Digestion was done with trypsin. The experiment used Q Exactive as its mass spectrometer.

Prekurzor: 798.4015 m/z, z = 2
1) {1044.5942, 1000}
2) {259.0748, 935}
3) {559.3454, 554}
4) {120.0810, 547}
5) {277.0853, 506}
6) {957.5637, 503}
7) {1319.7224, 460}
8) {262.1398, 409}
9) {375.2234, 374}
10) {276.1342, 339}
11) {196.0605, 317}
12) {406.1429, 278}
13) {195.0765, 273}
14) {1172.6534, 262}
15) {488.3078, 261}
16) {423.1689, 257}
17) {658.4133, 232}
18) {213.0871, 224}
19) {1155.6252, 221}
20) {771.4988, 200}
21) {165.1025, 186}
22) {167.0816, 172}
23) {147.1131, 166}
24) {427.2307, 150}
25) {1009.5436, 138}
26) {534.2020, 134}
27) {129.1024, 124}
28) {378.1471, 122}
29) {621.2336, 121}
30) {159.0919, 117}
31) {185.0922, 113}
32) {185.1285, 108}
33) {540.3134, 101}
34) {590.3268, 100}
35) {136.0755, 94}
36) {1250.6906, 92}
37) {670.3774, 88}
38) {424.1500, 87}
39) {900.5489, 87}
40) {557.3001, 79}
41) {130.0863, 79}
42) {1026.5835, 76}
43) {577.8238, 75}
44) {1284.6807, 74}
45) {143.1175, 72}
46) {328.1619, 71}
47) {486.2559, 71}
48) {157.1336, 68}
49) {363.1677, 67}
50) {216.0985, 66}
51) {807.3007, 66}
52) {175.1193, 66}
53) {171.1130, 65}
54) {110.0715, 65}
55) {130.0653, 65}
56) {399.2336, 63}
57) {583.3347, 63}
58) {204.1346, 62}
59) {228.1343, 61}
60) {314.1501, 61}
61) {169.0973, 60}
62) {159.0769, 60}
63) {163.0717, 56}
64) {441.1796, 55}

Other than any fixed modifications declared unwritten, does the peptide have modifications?
Yes; oxidation on M2.

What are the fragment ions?
147.1131 [y1 +K], 262.1398 [y2 +D], 375.2234 [y3 +L], 488.3078 [y4 +L], 559.3454 [y5 +A], 658.4133 [y6 +V], 771.4988 [y7 +L], 900.5489 [y8 +E], 957.5637 [y9 +G], 1044.5942 [y10 +S], 1172.6534 [y11 +Q], 1319.7224 [y12 +F], 277.0853 [b2 +EM[Oxidation]], 424.1500 [b3 +F], 129.1024 [y1-18], 130.0863 [y1-17], 1026.5835 [y10-18], 1155.6252 [y11-17], 577.8238 [y11-18^2+], 213.0871 [b2-64], 259.0748 [b2-18], 406.1429 [b3-18], 534.2020 [b4-18], 621.2336 [b5-18], 807.3007 [b7-18], 143.1175 [VA-28 internal], 157.1336 [AL-28 internal], 171.1130 [VA internal], 185.1285 [AL internal], 216.0985 [QS internal], 276.1342 [FQ internal], 363.1677 [FQS internal], 423.1689 [M[Oxidation]FQ internal], 120.0810 [F immonium]

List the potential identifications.
  EM[Oxidation]FQSGELVALLDK [0.99]

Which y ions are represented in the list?
y1, y2, y3, y4, y5, y6, y7, y8, y9, y10, y11 and y12.

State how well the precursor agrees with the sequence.
Referenced to the computed m/z of 798.4029, the error is -1.8 ppm.

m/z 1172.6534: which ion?
It is y11 at m/z 1172.6534: the last 11 residues (QSGELVALLDK), charge 1+.